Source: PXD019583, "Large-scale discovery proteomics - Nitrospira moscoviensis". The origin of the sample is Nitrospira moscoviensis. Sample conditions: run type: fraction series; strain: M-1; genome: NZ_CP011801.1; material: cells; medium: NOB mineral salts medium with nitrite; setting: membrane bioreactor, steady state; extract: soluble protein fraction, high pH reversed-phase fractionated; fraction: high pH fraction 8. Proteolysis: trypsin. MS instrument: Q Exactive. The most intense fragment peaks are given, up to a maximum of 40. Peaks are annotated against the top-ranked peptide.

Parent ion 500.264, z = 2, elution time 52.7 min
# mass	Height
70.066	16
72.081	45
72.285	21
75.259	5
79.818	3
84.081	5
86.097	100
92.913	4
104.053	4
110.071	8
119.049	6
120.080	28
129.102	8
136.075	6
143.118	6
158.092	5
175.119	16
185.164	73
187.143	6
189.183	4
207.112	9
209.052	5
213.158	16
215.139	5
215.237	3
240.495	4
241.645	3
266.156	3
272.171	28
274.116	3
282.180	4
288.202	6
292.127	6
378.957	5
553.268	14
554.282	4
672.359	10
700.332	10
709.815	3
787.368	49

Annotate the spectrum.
{"imm L/I": 86.097, "a2": 185.164, "y7": 787.368, "imm V": 72.081, "imm F": 120.080, "y1": 175.119, "b2": 213.158, "y5": 553.268, "y6": 700.332, "SFG internal": 292.127, "y1-NH3": 158.092, "b3-H2O": 282.180, "SFG-H2O internal": 274.116}

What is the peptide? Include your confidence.
1. VISFGFSSR (prob. 99%)